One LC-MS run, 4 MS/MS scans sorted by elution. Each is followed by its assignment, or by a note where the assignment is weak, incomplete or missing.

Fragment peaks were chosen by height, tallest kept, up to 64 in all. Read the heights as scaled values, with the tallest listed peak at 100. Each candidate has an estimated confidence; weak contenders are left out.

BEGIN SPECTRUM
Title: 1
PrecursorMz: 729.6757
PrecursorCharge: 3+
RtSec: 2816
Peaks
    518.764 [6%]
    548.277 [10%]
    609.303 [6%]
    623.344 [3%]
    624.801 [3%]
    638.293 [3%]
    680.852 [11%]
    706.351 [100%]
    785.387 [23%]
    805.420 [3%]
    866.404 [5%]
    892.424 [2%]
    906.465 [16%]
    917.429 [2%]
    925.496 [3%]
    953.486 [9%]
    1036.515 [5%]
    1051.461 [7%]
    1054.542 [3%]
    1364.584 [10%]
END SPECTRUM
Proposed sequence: DYIRPAS(+79.97)PATETVPAFSER
Estimated probability: 99%
Peak labels: 706.351 y6, 785.387 b7-H3PO4, 906.465 y8, 548.277 b4, 1364.584 b12-H2O, 953.486 b9-H3PO4, 1051.461 b9, 609.303 y5, 1036.515 y18++, 805.420 y7, 1054.542 b10-H3PO4

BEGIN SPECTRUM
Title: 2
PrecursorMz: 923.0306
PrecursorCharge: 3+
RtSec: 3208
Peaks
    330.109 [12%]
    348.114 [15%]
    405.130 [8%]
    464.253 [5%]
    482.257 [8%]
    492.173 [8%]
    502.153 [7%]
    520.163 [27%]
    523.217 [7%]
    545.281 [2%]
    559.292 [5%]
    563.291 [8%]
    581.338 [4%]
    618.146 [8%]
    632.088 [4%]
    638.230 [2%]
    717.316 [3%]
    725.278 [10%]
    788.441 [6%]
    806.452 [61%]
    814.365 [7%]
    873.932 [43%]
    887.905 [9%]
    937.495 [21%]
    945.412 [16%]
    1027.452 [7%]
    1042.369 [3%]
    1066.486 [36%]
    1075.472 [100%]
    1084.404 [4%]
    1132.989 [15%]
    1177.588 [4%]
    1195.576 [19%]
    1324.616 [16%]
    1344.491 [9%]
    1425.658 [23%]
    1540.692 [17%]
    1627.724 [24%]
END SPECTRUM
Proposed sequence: GDS(+79.97)YDPYDFSDTEEEMPQVHTPK
Estimated probability: 98%
Peak labels: 1075.472 y18++, 806.452 y7, 520.163 b5-H3PO4, 1627.724 y14, 1425.658 y12, 937.495 y8, 1195.576 y10, 1540.692 y13, 945.412 y16++, 1324.616 y11, 1132.989 y19++, 725.278 PYDFSD internal, 887.905 y15++, 618.146 b5, 563.291 PQVHT internal, 523.217 PYDF internal, 814.365 y14++, 788.441 y7-H2O, 581.338 y5, 1042.369 b9-H3PO4

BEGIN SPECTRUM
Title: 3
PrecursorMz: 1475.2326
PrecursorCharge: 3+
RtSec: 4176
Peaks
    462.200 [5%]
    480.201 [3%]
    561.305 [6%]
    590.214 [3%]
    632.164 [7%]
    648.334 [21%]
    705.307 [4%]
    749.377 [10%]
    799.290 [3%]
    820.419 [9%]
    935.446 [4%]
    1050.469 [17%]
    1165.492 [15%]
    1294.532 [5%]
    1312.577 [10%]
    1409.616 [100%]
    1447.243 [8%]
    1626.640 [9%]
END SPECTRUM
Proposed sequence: TQSYPTDWSDDESNNPFS(+79.97)STDAN(+0.98)GDSNPFDDDATSGTEVR with an M+1 precursor
Estimated probability: 35%
Lower-ranked matches: TQSYPTDWSDDESNN(+0.98)PFS(+79.97)STDANGDSNPFDDDATSGTEVR with an M+1 precursor (5%); TQSYPTDWSDDESNNPFS(+79.97)STDANGDSNPFDDDATSGTEVR with an M+2 precursor (5%); TQSYPTDWSDDESNNPFSS(+79.97)TDANGDSNPFDDDATSGTEVR with an M+2 precursor (5%)
Peak labels, taking the likeliest candidate: 1409.616 y13, 648.334 y6, 1050.469 y10, 1165.492 y11, 749.377 y7, 1312.577 y12, 820.419 y8, 1626.640 b14, 561.305 y5, 1294.532 y12-H2O, 462.200 b4-H2O, 705.307 y13++, 935.446 y9, 590.214 PFDDD internal, 480.201 b4

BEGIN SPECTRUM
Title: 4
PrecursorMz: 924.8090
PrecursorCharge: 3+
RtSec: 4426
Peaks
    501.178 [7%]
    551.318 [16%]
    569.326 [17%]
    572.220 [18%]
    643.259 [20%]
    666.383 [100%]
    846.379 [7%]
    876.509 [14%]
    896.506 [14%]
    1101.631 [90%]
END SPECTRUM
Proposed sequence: GIPLATGDTS(+79.97)PEPELLPGAPLPPPKEV
Estimated probability: 45%
Lower-ranked matches: GIPLATGDT(+79.97)SPEPELLPGAPLPPPKEV (5%); GIPLAT(+79.97)GDTSPEPELLPGAPLPPPKEV (5%)
Same sequence; the site is what is uncertain.
Peak labels, taking the likeliest candidate: 666.383 y6, 1101.631 y11, 569.326 y5, 551.318 y11++, 876.509 y8

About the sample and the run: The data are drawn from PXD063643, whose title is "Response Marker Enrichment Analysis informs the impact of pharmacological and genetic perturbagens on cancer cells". The biological material was derived from Homo sapiens. Sample details: strain: HL-60; material: acute myeloid leukaemia cell line cells; health: acute myeloid leukaemia; treatment: cytarabine; dose: 2 µM; time: 6 h; extract: phosphopeptide enrichment (TiO2). Protease used: trypsin. MS used: Q Exactive.